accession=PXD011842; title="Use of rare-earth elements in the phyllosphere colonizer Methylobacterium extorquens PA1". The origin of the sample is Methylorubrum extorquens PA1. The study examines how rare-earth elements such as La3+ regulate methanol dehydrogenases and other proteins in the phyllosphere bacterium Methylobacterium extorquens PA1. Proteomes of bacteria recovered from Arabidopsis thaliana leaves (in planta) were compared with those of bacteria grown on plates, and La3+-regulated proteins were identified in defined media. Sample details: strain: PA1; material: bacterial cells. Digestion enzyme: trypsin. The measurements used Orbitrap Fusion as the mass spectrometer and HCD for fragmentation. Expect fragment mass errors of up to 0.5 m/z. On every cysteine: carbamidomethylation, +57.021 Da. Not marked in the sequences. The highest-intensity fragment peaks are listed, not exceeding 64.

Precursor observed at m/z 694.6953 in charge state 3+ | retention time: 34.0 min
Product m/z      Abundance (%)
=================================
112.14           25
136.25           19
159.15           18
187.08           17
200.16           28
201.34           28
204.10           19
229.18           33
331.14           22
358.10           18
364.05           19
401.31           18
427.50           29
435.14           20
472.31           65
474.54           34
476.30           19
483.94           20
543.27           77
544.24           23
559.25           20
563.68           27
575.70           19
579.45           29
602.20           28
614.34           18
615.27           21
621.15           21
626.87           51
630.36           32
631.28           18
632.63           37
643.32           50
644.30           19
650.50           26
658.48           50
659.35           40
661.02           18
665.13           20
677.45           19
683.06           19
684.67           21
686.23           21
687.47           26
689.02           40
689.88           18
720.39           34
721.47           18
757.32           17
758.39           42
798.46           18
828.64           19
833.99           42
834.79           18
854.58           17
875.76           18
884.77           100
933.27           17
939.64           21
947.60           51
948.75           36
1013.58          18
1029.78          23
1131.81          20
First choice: DAQTARPGGPPSPEAAYLRK
Confidence in the match: very strong, 99%
Modifications: none
Precursor error: -0.6 ppm
Bonds covered: 9 of 19
Protein: DUF4159 domain-containing protein (KEC54_08460, A0AAX3WLJ7)
Protein positions: 796-815
Peak annotations:
136.25,Imm-Y
159.15,a2
187.08,b2
474.54,y8(2+)
476.30,b10(2+)
579.45,y4
615.27,y11(2+) or a6
643.32,b6 or y12(2+)
650.50,y5
689.02,p-H2O(3+)
720.39,y14(2+)
798.46,y15(2+)
833.99,y16(2+) or b17(2+)
854.58,b9
884.77,y17(2+)
947.60,y8
1131.81,y10